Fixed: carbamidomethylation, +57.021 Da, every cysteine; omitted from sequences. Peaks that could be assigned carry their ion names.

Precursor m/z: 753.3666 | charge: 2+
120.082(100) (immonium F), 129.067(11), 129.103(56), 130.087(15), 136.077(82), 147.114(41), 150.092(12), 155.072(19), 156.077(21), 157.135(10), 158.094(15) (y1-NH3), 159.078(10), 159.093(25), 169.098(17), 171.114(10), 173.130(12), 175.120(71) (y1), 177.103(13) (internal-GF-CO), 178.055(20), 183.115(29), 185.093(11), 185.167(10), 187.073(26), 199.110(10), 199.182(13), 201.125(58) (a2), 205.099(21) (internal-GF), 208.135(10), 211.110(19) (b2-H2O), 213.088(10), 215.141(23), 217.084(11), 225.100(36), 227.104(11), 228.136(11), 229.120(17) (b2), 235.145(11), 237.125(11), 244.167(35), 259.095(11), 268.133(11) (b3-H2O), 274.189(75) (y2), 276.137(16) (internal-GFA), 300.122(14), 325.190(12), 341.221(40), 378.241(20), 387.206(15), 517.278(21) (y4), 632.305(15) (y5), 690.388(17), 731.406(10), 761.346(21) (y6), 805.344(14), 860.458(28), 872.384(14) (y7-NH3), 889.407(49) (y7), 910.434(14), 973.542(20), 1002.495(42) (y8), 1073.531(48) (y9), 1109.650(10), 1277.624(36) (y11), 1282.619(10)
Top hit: EVGFALQEDQDVR, probability 0.99
Mods: none; Chemical formula: C64H100N18O24; Explained intensity: 43%; Bonds covered: 9 of 12; Protein match: Dedicator of cytokinesis protein 10 (DOCK10, Q96BY6); Position in protein: 1160-1172; Order taken from the database: E1-V2, G3-F4, Q10-D11

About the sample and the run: The specimen is from Homo sapiens. Experimental condition: strain: Jurkat clone E6-1; material: cells; medium: RPMI-1640 with 10% FBS. enzyme=trypsin. Data were collected on Q Exactive. Charge deconvolution was applied to those fragments whose charge was readable.